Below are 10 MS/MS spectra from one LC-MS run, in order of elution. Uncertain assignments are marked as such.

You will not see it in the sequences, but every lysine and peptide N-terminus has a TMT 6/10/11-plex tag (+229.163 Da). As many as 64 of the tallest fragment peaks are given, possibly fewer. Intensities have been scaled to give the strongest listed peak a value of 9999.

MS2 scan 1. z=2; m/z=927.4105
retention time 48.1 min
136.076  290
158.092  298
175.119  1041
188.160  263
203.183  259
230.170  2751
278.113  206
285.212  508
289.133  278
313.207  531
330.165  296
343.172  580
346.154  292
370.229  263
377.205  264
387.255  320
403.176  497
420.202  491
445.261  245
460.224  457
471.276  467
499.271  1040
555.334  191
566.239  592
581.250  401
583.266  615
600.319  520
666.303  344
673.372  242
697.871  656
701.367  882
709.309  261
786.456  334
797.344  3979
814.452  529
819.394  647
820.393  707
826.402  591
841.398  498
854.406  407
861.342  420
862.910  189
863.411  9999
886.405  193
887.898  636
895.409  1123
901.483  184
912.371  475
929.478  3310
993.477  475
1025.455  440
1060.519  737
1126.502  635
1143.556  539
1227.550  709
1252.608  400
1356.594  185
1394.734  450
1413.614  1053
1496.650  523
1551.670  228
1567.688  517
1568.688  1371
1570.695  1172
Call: M[Oxidation]GETTIDM[Oxidation]MYGGMR [0.60]; or M[Oxidation]GETTIDMM[Oxidation]YGGMR [0.25]
The fragments leave the site open.
Peak identities under the best match: 136.076 imm(Y) | 158.092 y(1)-NH3 | 175.119 y(1) | 230.170 cleaved tag | 289.133 y(2)-NH3 | 346.154 y(3)-NH3 | 370.229 b(2)-CH4SO | 377.205 b(1) | 403.176 y(4)-NH3 | 420.202 y(4) | 499.271 b(3)-CH4SO | 566.239 y(5)-NH3 | 583.266 y(5) | 600.319 b(4)-CH4SO | 701.367 b(5)-CH4SO | 797.344 y(7)-CH4SO | 814.452 b(6)-CH4SO | 861.342 y(7) | 895.409 precursor-CH4SO²⁺ | 912.371 y(8)-CH4SO | 929.478 b(7)-CH4SO | 993.477 b(7) | 1025.455 y(9)-CH4SO | 1126.502 y(10)-CH4SO | 1227.550 y(11)-CH4SO | 1356.594 y(12)-CH4SO | 1413.614 y(13)-CH4SO

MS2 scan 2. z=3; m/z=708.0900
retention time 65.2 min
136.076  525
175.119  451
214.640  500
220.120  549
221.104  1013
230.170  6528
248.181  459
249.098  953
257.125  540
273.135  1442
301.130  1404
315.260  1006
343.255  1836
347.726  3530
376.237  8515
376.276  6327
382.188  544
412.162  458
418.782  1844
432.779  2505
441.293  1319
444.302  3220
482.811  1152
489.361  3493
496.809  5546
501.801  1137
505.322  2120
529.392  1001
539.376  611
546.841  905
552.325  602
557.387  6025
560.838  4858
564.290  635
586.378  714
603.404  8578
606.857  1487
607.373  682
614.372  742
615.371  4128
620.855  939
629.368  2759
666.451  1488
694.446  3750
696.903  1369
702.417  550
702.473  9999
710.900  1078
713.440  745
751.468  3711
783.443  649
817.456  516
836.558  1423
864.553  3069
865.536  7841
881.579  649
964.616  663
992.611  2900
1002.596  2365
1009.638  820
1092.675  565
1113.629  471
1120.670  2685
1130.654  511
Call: LTLHGLQQHYVNLK [0.99]
Modified residues: only the fixed ones
Protein: ATP-dependent RNA helicase WM6 (Hel25E, Q27268)
Peak identities: 136.076 imm(Y) | 230.170 cleaved tag | 257.125 int(QQ) | 273.135 int(HY-CO) | 301.130 int(HY) | 315.260 a(1) | 343.255 b(1) | 347.726 b(4)²⁺ | 376.237 b(5)²⁺ | 376.276 y(1) | 432.779 b(6)²⁺ | 444.302 b(2) | 489.361 y(2) | 496.809 b(7)²⁺ | 501.801 y(6)²⁺ | 529.392 a(3) | 539.376 b(3)-H2O | 552.325 b(8)-NH3²⁺ | 557.387 b(3) | 560.838 b(8)²⁺ | 586.378 y(3)-NH3 | 603.404 y(3) | 620.855 b(9)-NH3²⁺ | 629.368 b(9)²⁺ | 666.451 a(4) | 694.446 b(4) | 702.417 precursor-NH3³⁺ | 702.473 y(4) | 710.900 b(10)²⁺ | 751.468 b(5) | 783.443 y(11)²⁺ | 817.456 b(12)²⁺ | 836.558 a(6) | 864.553 b(6) | 865.536 y(5) | 964.616 a(7) | 992.611 b(7) | 1002.596 y(6) | 1092.675 a(8) | 1113.629 y(7)-NH3 | 1120.670 b(8) | 1130.654 y(7)

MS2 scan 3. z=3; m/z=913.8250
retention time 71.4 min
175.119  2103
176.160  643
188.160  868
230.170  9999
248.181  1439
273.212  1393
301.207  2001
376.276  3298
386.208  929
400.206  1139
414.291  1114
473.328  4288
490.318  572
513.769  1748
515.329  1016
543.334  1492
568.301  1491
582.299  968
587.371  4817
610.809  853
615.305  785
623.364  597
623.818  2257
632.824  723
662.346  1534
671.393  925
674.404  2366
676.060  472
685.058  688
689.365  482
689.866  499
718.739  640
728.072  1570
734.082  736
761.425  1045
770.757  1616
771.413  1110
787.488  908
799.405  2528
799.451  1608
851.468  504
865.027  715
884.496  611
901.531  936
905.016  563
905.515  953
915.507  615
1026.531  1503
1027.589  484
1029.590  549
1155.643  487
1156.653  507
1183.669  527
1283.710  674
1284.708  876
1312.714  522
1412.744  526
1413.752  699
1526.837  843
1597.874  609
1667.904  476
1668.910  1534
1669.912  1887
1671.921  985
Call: FNGGGHINHTIFWQNLSPNK [0.99]
Modified residues: only the fixed ones
Protein: Superoxide dismutase [Mn], mitochondrial (Sod2, Q00637)
Peak identities: 230.170 cleaved tag | 376.276 y(1) | 400.206 b(6)²⁺ | 490.318 y(2) | 513.769 b(8)²⁺ | 582.299 b(9)²⁺ | 587.371 y(3) | 623.818 b(10)-H2O²⁺ | 632.824 b(10)²⁺ | 662.346 b(5) | 674.404 y(4) | 689.365 b(11)²⁺ | 689.866 b(11)²⁺ 13C | 771.413 a(6) | 787.488 y(5) | 799.405 b(6) | 884.496 y(6)-NH3 | 901.531 y(6) | 1026.531 b(8) | 1029.590 y(7)

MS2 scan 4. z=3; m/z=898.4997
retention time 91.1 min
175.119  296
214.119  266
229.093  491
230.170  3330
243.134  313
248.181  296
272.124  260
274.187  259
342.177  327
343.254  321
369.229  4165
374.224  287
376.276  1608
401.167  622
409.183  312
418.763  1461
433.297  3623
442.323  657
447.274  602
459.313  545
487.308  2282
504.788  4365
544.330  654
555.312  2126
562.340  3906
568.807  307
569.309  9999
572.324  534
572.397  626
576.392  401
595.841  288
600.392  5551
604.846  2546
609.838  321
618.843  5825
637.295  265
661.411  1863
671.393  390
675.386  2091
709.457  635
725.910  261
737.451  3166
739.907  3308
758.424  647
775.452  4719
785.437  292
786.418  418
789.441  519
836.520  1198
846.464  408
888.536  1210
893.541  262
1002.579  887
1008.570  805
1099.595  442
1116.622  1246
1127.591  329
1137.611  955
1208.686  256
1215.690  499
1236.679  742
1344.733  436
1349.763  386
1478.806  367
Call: SGLIHVGDEVIEVNNINVEGK [0.99]
Modified residues: only the fixed ones
Protein: Menage a trois, isoform A (metro, A1Z8G0)
Peak identities: 214.119 int(VN) | 229.093 int(NN) | 230.170 cleaved tag | 243.134 int(IE) | 272.124 int(VGD) | 342.177 int(NNI) | 369.229 b(5)²⁺ | 374.224 b(2) | 376.276 y(1) | 401.167 int(VGDE) | 409.183 int(HVGD) | 418.763 b(6)²⁺ | 433.297 y(2) | 447.274 b(7)²⁺ | 459.313 a(3) | 487.308 b(3) | 504.788 b(8)²⁺ | 544.330 y(3)-H2O | 562.340 y(3) | 569.309 b(9)²⁺ | 572.397 a(4) | 600.392 b(4) | 609.838 b(10)-H2O²⁺ | 618.843 b(10)²⁺ | 661.411 y(4) | 675.386 b(11)²⁺ | 709.457 a(5) | 737.451 b(5) | 739.907 b(12)²⁺ | 758.424 y(5)-NH3 | 775.452 y(5) | 789.441 b(13)²⁺ | 836.520 b(6) | 846.464 b(14)²⁺ | 888.536 y(6) | 893.541 b(7) | 1002.579 y(7) | 1008.570 b(8) | 1099.595 y(8)-NH3 | 1116.622 y(8) | 1137.611 b(9) | 1208.686 a(10) | 1215.690 y(9) | 1236.679 b(10) | 1344.733 y(10) | 1349.763 b(11) | 1478.806 b(12)

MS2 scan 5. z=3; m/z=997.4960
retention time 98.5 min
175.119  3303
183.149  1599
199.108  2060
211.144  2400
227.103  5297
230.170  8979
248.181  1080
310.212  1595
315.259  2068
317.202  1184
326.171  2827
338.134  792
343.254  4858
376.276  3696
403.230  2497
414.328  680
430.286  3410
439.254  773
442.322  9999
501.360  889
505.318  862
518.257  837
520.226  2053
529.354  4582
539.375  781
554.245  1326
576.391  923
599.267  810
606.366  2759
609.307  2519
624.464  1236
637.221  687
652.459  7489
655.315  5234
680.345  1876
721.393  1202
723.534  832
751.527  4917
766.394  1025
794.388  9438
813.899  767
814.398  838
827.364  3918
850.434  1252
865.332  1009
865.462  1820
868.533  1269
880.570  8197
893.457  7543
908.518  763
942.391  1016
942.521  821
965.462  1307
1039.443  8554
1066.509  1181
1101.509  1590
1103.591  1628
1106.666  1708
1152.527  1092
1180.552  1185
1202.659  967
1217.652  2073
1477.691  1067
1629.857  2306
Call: TYDANVPLVLM[Oxidation]NSFNTDEDTEK [0.99]
Modified residues: oxidation on M11
Peak identities: 230.170 cleaved tag | 310.212 int(VPL) | 376.276 y(1) | 505.318 y(2) | 606.366 y(3) | 609.307 b(3) | 655.315 y(9)-H2O²⁺ | 680.345 b(4) | 721.393 y(4) | 766.394 a(5) | 794.388 b(5) | 850.434 y(5) | 865.462 a(6) | 893.457 b(6) | 965.462 y(6) | 1066.509 y(7) | 1103.591 b(8) | 1180.552 y(8) | 1202.659 b(9)

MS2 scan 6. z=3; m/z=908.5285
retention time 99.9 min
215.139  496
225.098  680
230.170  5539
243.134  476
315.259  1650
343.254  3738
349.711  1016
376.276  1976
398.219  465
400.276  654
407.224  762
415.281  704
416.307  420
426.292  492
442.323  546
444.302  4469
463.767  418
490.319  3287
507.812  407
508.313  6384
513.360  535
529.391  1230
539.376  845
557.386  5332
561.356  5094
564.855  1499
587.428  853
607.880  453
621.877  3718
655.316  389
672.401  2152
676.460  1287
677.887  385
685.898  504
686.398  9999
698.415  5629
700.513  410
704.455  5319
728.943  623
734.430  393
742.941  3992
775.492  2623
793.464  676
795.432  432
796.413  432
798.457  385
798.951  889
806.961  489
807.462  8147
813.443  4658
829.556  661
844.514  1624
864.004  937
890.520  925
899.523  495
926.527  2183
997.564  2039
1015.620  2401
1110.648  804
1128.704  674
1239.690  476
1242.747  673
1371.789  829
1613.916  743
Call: KLEADINELEIALDHANK [0.90]
Modified residues: only the fixed ones
Peak identities: 215.139 int(LE-CO) | 230.170 cleaved tag | 243.134 int(LE) | 349.711 y(4)²⁺ | 376.276 y(1) | 398.219 y(5)-H2O²⁺ | 407.224 y(5)²⁺ | 415.281 b(3)²⁺ | 463.767 y(6)²⁺ | 490.319 y(2) | 508.313 b(5)²⁺ | 561.356 y(3) | 564.855 b(6)²⁺ | 587.428 b(1) | 621.877 b(7)²⁺ | 677.887 b(8)-NH3²⁺ | 686.398 b(8)²⁺ | 698.415 y(4) | 700.513 b(2) | 734.430 b(9)-NH3²⁺ | 742.941 b(9)²⁺ | 795.432 y(5)-H2O | 796.413 y(5)-NH3 | 798.457 b(10)-H2O²⁺ | 798.951 b(10)-NH3²⁺ | 807.462 b(10)²⁺ | 813.443 y(5) | 829.556 b(3) | 864.004 b(11)²⁺ | 890.520 b(12)-H2O²⁺ | 899.523 b(12)²⁺ | 926.527 y(6) | 997.564 y(7) | 1015.620 b(5) | 1110.648 y(8) | 1128.704 b(6) | 1239.690 y(9) | 1242.747 b(7) | 1371.789 b(8) | 1613.916 b(10)

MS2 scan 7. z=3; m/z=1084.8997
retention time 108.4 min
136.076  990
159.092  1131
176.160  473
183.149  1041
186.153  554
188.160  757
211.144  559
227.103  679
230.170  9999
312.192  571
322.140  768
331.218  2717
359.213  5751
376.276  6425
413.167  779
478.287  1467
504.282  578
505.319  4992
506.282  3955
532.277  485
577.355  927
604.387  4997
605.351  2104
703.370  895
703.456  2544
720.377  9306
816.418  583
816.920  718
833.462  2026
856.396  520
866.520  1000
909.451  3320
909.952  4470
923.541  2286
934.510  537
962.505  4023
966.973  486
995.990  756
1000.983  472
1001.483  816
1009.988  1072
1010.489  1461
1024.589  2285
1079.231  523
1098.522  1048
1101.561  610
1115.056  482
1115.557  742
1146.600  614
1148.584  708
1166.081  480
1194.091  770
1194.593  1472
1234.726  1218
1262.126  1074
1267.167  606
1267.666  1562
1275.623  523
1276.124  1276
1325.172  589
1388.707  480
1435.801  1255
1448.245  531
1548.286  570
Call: EFVDLEWTRPEADGGSPITGYVVEK [0.99]
Modified residues: only the fixed ones
Protein: Bent, isoform F (bt, D1YSG0)
Peak identities: 136.076 imm(Y) | 159.092 imm(W) | 183.149 int(PI-CO) | 211.144 int(PI) | 227.103 int(PE) | 230.170 cleaved tag | 312.192 int(PIT) | 322.140 int(TGY) | 331.218 a(1) | 359.213 b(1) | 376.276 y(1) | 413.167 int(PEAD) | 478.287 a(2) | 504.282 y(7)-NH3²⁺ | 505.319 y(2) | 506.282 b(2) | 532.277 int(PITGY) | 577.355 a(3) | 604.387 y(3) | 605.351 b(3) | 703.370 b(9)²⁺ | 703.456 y(4) | 720.377 b(4) | 816.418 b(11)²⁺ | 816.920 b(11)²⁺ 13C | 833.462 b(5) | 866.520 y(5) | 909.451 b(13)²⁺ | 909.952 b(13)²⁺ 13C | 923.541 y(6) | 934.510 a(6) | 962.505 b(6) | 1000.983 b(16)-H2O²⁺ | 1001.483 b(16)-NH3²⁺ | 1009.988 b(16)²⁺ | 1010.489 b(16)²⁺ 13C | 1024.589 y(7) | 1079.231 precursor-NH3³⁺ | 1115.056 b(18)²⁺ | 1115.557 b(18)²⁺ 13C | 1148.584 b(7) | 1194.091 b(20)²⁺ | 1194.593 b(20)²⁺ 13C | 1234.726 y(9) | 1267.167 y(21)²⁺ | 1267.666 y(21)²⁺ 13C | 1275.623 b(21)²⁺ | 1276.124 b(21)²⁺ 13C | 1388.707 b(9)-NH3 | 1435.801 y(12)

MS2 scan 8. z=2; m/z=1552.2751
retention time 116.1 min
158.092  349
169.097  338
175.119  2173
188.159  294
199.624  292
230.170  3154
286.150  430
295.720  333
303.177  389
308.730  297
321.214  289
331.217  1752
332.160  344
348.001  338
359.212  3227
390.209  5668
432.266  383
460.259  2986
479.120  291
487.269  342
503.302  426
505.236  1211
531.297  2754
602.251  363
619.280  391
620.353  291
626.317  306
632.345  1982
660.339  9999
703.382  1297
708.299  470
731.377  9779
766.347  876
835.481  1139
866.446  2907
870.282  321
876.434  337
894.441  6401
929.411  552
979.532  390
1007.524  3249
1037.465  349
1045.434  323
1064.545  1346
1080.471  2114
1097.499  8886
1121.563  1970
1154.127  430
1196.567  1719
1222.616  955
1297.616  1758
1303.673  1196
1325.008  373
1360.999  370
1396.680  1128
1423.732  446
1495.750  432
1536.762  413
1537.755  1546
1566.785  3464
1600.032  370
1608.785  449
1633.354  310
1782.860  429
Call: ETAEAYLGGTVTDAVVTVPAYFNDSQR [0.99]
Modified residues: only the fixed ones
Peak identities: 158.092 y(1)-NH3 | 169.097 int(PA) | 175.119 y(1) | 230.170 cleaved tag | 286.150 y(2)-NH3 | 303.177 y(2) | 331.217 a(1) | 332.160 int(PAY) | 359.212 b(1) | 390.209 y(3) | 432.266 a(2) | 460.259 b(2) | 503.302 a(3) | 505.236 y(4) | 531.297 b(3) | 602.251 y(5)-NH3 | 619.280 y(5) | 632.345 a(4) | 660.339 b(4) | 703.382 a(5) | 708.299 int(PAYFND) | 731.377 b(5) | 766.347 y(6) | 866.446 a(6) | 876.434 b(6)-H2O | 894.441 b(6) | 929.411 y(7) | 979.532 a(7) | 1007.524 b(7) | 1064.545 b(8) | 1080.471 y(9)-NH3 | 1097.499 y(9) | 1121.563 b(9) | 1196.567 y(10) | 1222.616 b(10) | 1297.616 y(11) | 1303.673 b(11)-H2O | 1396.680 y(12) | 1495.750 y(13) | 1537.755 b(13) | 1566.785 y(14) | 1608.785 b(14) | 1782.860 y(16)

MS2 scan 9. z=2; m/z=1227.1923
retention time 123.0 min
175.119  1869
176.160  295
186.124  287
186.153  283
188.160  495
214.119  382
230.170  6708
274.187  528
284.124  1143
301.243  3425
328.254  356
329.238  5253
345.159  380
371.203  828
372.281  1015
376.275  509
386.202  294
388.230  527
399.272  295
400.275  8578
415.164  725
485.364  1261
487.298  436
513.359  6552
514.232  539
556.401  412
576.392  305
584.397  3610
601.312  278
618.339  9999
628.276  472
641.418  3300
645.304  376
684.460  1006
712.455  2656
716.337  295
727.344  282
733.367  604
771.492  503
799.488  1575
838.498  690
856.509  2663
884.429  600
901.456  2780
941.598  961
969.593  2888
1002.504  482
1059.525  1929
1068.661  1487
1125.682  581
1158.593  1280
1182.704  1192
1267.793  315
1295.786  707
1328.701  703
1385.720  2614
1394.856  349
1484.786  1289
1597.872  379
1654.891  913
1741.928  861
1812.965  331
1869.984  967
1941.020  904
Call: VALAGASGLVGGIVGTPADMVNVR [0.99]
Modified residues: only the fixed ones
Protein: BcDNA.GH02431 (Dic1, Q9Y166)
Peak identities: 175.119 y(1) | 186.124 int(VN-CO) | 214.119 int(VN) | 230.170 cleaved tag | 274.187 y(2) | 284.124 int(PAD) | 301.243 a(1) | 329.238 b(1) | 345.159 int(MVN) | 371.203 y(3)-NH3 | 372.281 a(2) | 388.230 y(3) | 400.275 b(2) | 415.164 int(PADM) | 485.364 a(3) | 487.298 y(4) | 513.359 b(3) | 514.232 int(PADMV) | 556.401 a(4) | 584.397 b(4) | 601.312 y(5)-NH3 | 618.339 y(5) | 628.276 int(PADMVN) | 641.418 b(5) | 684.460 a(6) | 712.455 b(6) | 716.337 y(6)-NH3 | 733.367 y(6) | 771.492 a(7) | 799.488 b(7) | 838.498 b(8)-H2O | 856.509 b(8) | 884.429 y(8)-NH3 | 901.456 y(8) | 941.598 a(9) | 969.593 b(9) | 1002.504 y(9) | 1059.525 y(10) | 1068.661 b(10) | 1125.682 b(11) | 1158.593 y(11) | 1182.704 b(12) | 1267.793 a(13) | 1295.786 b(13) | 1328.701 y(13) | 1385.720 y(14) | 1394.856 b(14) | 1484.786 y(15) | 1597.872 y(16) | 1654.891 y(17) | 1741.928 y(18) | 1812.965 y(19) | 1869.984 y(20) | 1941.020 y(21)

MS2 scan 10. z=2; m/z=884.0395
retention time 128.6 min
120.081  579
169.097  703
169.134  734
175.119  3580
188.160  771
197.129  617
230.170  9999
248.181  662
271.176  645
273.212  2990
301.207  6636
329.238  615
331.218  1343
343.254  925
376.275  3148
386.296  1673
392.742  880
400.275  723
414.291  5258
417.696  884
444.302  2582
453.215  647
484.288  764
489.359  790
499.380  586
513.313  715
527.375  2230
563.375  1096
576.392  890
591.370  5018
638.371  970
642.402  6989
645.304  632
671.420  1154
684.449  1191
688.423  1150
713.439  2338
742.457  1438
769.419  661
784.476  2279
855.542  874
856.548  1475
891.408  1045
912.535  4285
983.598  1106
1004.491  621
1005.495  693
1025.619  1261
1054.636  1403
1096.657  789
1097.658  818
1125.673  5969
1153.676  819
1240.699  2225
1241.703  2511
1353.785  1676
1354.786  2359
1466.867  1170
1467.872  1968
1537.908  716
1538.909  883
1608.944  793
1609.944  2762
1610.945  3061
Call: ALLDAAQIAGLNVLR [0.99]
Modified residues: only the fixed ones
Protein: Hsc70Cb, isoform G (Hsp110, M9MSL3)
Peak identities: 175.119 y(1) | 230.170 cleaved tag | 271.176 y(2)-NH3 | 273.212 a(1) | 301.207 b(1) | 386.296 a(2) | 414.291 b(2) | 484.288 y(4)-NH3 | 499.380 a(3) | 527.375 b(3) | 642.402 b(4) | 671.420 y(6) | 713.439 b(5) | 742.457 y(7) | 784.476 b(6) | 855.542 y(8) | 912.535 b(7) | 983.598 y(9) | 1025.619 b(8) | 1054.636 y(10) | 1096.657 b(9) | 1097.658 b(9) 13C | 1125.673 y(11) | 1153.676 b(10) | 1240.699 y(12) | 1241.703 y(12) 13C | 1353.785 y(13) | 1354.786 y(13) 13C | 1466.867 y(14) | 1467.872 y(14) 13C

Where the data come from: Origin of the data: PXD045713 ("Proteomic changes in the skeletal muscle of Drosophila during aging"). The analysed material came from Drosophila melanogaster. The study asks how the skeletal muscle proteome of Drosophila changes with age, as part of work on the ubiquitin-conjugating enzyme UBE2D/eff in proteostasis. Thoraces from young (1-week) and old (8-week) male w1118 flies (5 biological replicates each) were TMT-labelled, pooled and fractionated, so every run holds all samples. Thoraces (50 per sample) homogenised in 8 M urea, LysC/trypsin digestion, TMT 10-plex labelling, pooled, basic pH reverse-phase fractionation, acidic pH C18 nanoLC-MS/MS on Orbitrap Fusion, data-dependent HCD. Experimental condition: run type: fraction series; strain: w1118; material: thorax (skeletal muscle), male; mixed conditions: age 1 week and 8 weeks; fraction: 15. Proteins were digested with trypsin. The spectra come from Orbitrap Fusion, and fragmentation was by HCD.